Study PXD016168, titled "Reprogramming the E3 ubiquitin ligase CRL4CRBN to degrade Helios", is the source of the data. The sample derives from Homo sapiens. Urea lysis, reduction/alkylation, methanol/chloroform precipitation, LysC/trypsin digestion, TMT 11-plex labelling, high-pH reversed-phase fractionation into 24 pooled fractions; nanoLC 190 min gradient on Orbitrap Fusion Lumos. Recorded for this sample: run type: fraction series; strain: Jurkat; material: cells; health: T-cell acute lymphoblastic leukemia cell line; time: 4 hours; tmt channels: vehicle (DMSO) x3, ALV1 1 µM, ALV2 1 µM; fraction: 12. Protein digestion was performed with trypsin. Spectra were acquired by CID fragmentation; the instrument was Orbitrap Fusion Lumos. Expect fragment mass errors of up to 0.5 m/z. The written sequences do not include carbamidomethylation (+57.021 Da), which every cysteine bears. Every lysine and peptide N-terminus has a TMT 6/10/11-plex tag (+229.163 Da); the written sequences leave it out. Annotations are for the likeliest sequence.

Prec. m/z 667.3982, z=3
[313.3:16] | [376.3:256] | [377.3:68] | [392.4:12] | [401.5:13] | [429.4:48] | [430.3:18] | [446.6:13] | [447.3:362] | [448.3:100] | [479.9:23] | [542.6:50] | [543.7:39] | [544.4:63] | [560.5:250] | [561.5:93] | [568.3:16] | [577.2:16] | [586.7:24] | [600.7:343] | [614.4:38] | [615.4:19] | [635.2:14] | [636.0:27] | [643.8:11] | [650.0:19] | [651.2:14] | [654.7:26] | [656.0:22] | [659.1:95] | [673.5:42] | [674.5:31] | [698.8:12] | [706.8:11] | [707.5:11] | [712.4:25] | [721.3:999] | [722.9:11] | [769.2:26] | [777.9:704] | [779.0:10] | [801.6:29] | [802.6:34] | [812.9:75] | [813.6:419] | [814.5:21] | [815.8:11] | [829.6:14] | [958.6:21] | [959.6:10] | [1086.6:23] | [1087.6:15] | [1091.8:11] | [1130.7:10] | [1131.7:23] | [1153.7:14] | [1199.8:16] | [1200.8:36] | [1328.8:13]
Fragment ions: 376.3: y1, 447.3: y2, 560.5: y3, 673.5: y4, 801.6: y5, 586.7: y8++, 614.4: b4, 958.6: b7, 479.9: b7++, 1086.6: b8, 600.7: b9++, 721.3: b11++, 777.9: b12++, 429.4: y2-H2O, 377.3: y1 isotope, 448.3: y2 isotope, 561.5: y3 isotope, 615.4: b4 isotope, 959.6: b7 isotope, 1087.6: b8 isotope
Leading candidate: EAALSQEQIQILAK
How sure: 99%
Formula: C83[13C]8H156N20[15N]2O27
Calculated monoisotopic mass: 1999.1719 Da
Precursor mass error: +0.4 ppm
Intensity explained: 72%
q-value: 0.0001
Source protein: Transcription regulator protein BACH1 (BACH1, O14867)
Position in protein: 627-640
Residues whose order the peaks leave open: E1-L4, S5-Q6